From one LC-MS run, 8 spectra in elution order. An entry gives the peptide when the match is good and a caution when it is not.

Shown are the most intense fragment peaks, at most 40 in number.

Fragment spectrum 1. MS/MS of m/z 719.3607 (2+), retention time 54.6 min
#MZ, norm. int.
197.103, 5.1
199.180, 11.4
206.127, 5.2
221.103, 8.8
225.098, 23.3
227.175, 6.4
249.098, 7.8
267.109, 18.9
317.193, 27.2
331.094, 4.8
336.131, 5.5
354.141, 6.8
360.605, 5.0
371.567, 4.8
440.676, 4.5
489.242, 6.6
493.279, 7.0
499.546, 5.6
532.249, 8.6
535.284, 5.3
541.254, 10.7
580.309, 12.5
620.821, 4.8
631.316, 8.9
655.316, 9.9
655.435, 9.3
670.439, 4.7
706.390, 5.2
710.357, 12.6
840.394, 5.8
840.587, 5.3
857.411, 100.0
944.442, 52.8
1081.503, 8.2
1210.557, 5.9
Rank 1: LLEHSPEAAGDAAR isolated at M+1 - 99%
Theoretical neutral mass: 1435.7056 Da; Bonds covered: 7 of 13; Measured neutral mass: 1436.707 Da (M+1 peak)
Peak identities: 857.411 y9; 944.442 y10; 317.193 y3; 225.098 int. HS; 267.109 int. EH; 580.309 b5; 199.180 a2; 541.254 y11++; 631.316 y7; 532.249 y11-H2O++; 1081.503 y11; 249.098 int. EH-H2O; 493.279 b4; 354.141 int. EHS; 489.242 y5; 227.175 b2; 336.131 int. EHS-H2O; 197.103 int. HS-CO

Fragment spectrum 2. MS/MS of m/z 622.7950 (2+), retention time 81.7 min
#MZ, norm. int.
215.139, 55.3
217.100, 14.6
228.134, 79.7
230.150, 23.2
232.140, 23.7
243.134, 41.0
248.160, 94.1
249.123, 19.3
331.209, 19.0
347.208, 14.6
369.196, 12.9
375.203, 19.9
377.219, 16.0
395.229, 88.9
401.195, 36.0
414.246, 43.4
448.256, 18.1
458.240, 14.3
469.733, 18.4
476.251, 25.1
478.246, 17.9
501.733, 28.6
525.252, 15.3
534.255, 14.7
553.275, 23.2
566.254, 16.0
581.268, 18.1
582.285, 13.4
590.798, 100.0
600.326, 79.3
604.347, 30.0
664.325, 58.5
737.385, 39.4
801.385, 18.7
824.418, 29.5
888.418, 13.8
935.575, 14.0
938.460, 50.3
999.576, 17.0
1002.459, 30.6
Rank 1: LENSHWM(+15.99)VGR - 98%
Theoretical neutral mass: 1243.5768 Da; Bonds covered: 8 of 9; Measured neutral mass: 1243.575 Da
Peak identities: 590.798 p-CH4SO++; 600.326 y5-CH4SO; 664.325 y5; 215.139 a2; 938.460 y8-CH4SO; 414.246 y4-CH4SO; 243.134 b2; 737.385 y6-CH4SO; 401.195 y6++; 1002.459 y8; 824.418 y7-CH4SO; 501.733 y8++; 232.140 y2; 553.275 a5; 331.209 y3; 801.385 y6; 469.733 y8-CH4SO++; 581.268 b5; 478.246 y4; 566.254 y9++; 534.255 y9-CH4SO++; 888.418 y7; 369.196 y6-CH4SO++

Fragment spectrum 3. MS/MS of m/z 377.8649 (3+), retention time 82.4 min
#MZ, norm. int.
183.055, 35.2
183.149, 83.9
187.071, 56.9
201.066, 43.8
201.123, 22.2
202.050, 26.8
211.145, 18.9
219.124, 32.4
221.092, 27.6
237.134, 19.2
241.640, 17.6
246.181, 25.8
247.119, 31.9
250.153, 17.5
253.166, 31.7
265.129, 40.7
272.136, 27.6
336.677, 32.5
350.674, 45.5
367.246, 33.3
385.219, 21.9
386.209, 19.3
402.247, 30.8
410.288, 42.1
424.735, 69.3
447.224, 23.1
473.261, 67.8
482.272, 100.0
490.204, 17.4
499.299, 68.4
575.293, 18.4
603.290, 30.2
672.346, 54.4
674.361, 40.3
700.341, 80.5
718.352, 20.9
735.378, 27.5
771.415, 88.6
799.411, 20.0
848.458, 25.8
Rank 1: DAPIRDW(+31.99)VK - 85%
Theoretical neutral mass: 1130.5720 Da; Bonds covered: 4 of 8; Measured neutral mass: 1130.573 Da
Peak identities: 482.272 int. PIRD; 700.341 int. PIRDW(+31.99); 424.735 y6++; 473.261 y7++; 187.071 b2; 367.246 int. PIR; 603.290 int. IRDW(+31.99); 735.378 y5; 246.181 y2; 848.458 y6; 447.224 y3-NH3; 385.219 int. IRD; 718.352 y5-NH3; 799.411 int. PIRDW(+31.99)V; 490.204 int. RDW(+31.99)

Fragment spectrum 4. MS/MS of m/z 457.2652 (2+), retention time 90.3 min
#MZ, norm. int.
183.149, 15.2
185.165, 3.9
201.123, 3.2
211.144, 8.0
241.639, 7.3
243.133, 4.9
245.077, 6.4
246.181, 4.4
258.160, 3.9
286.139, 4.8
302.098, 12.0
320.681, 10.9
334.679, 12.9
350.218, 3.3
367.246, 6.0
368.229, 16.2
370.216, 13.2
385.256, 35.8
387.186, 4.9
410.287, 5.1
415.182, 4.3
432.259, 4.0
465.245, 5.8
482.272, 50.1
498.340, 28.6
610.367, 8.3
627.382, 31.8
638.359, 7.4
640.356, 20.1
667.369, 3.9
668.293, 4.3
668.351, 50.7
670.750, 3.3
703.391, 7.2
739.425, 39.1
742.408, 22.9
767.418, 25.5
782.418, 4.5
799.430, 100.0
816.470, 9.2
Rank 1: PIRDWVK - 99%
Theoretical neutral mass: 912.5181 Da; Bonds covered: 6 of 6; Measured neutral mass: 912.516 Da
Peak identities: 668.351 b5; 482.272 b4; 739.425 a6; 767.418 b6; 640.356 a5; 183.149 a2; 334.679 b5++; 816.470 y6; 211.144 b2; 241.639 b4++; 703.391 y5; 367.246 b3; 465.245 b4-NH3; 246.181 y2; 432.259 y3; 350.218 b3-NH3

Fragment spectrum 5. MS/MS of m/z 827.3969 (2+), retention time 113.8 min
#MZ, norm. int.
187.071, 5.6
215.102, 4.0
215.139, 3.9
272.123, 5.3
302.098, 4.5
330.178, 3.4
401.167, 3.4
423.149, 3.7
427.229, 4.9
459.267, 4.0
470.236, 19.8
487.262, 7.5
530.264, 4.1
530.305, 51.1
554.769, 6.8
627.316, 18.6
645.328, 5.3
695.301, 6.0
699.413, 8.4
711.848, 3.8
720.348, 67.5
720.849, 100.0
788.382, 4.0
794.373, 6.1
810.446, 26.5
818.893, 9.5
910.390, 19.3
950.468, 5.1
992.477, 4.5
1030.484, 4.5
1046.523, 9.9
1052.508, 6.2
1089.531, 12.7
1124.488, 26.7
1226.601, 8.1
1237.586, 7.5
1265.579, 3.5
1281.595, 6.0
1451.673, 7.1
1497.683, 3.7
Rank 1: VDGEFPGVSVDAGGGLR, carrying a sodium ion in place of a proton (+21.982 Da) at an undetermined site - 40%
Measured neutral mass: 1652.779 Da
Peak identities: 720.849 y15++ 13C; 720.348 y15++; 530.305 y6; 1124.488 b11; 910.390 b9; 627.316 y7-H2O; 187.071 int. DA; 272.123 b3; 645.328 y7; 459.267 y5; 215.102 b2; 423.149 b4

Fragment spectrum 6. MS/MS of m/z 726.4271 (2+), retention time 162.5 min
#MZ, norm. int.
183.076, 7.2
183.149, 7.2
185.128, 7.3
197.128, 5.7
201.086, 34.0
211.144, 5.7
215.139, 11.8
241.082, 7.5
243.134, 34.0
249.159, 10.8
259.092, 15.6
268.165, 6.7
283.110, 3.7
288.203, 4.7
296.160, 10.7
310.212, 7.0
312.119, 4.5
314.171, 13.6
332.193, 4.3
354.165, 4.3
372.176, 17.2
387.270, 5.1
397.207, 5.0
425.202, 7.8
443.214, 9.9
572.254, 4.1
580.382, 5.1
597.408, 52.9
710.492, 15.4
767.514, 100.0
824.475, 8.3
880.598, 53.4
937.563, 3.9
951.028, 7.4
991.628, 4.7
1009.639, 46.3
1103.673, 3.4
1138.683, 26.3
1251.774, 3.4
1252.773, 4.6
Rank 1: EALEEIGLPIVIR - 99%
Theoretical neutral mass: 1450.8395 Da; Bonds covered: 9 of 12; Measured neutral mass: 1450.840 Da
Peak identities: 767.514 y7; 880.598 y8; 597.408 y5; 1009.639 y9; 201.086 b2; 243.134 int. LE; 1138.683 y10; 372.176 int. LEE; 259.092 int. EE; 710.492 y6; 314.171 b3; 215.139 int. LE-CO; 296.160 b3-H2O; 443.214 b4; 425.202 b4-H2O; 241.082 int. EE-H2O; 185.128 int. AL; 183.076 b2-H2O; 183.149 int. LP-CO; 310.212 int. PIV; 268.165 int. GLP; 211.144 int. LP; 387.270 y3; 580.382 y5-NH3; 991.628 y9-H2O; 288.203 y2; 1252.773 y11 13C; 354.165 int. LEE-H2O; 572.254 b5; 1251.774 y11

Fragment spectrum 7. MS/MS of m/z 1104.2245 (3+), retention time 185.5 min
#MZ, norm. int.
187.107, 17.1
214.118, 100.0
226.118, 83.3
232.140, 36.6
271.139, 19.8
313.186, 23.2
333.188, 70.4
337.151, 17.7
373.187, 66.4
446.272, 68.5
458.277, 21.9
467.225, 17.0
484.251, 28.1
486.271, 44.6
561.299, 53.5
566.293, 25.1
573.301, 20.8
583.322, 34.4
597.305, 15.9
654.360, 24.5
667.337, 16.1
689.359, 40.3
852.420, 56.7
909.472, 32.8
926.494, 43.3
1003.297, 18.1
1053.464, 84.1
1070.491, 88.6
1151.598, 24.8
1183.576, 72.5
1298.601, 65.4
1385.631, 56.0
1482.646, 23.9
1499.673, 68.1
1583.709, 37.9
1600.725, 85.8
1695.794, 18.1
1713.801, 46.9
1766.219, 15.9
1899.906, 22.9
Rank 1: VNVGNVTLEPQFLSVLTNSDIW(+31.99)YQDITGR - 90%
Theoretical neutral mass: 3309.6517 Da; Bonds covered: 20 of 28; Measured neutral mass: 3309.652 Da
Peak identities: 214.118 b2; 1070.491 y8; 1600.725 y13; 1053.464 y8-NH3; 226.118 int. PQ; 1183.576 y9; 333.188 y3; 446.272 y4; 1499.673 y12; 373.187 int. PQF; 1298.601 y10; 852.420 y7; 1385.631 y11; 561.299 y5; 1713.801 y14; 486.271 int. PQFL; 926.494 b9; 689.359 y6; 1583.709 y13-NH3; 232.140 y2; 583.322 b6; 909.472 b9-NH3; 484.251 b5; 566.293 b6-NH3; 1151.598 b11; 1482.646 y12-NH3; 313.186 b3; 1899.906 y16; 573.301 int. PQFLS; 271.139 int. NVG; 1695.794 y14-H2O; 187.107 int. SV; 467.225 b5-NH3; 667.337 b7-NH3

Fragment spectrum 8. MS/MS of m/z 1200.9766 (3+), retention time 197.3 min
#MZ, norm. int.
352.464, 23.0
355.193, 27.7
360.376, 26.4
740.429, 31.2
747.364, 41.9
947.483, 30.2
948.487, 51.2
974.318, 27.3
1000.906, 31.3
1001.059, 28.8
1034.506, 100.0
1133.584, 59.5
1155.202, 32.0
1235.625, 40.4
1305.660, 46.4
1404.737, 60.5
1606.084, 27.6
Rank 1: GIGSAILQALESEAVELGIETIVATVSSLNEESLR isolated at M+2 - 60%
Measured neutral mass: 3599.908 Da (M+2 peak)
Peak identities: 1034.506 y9; 1404.737 y13; 1133.584 y10; 948.487 y8 13C; 1305.660 y12; 747.364 y6; 740.429 b8; 947.483 y8

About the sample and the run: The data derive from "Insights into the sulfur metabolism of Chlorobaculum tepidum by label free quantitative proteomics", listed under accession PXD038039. Species of origin: Chlorobaculum tepidum TLS. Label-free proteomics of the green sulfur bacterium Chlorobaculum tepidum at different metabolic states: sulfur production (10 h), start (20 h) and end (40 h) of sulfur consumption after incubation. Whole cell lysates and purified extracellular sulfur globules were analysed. Conditions of this sample: material: whole cell lysate; time: 40 hours post incubation. The protease here was trypsin. Fragmentation method: HCD.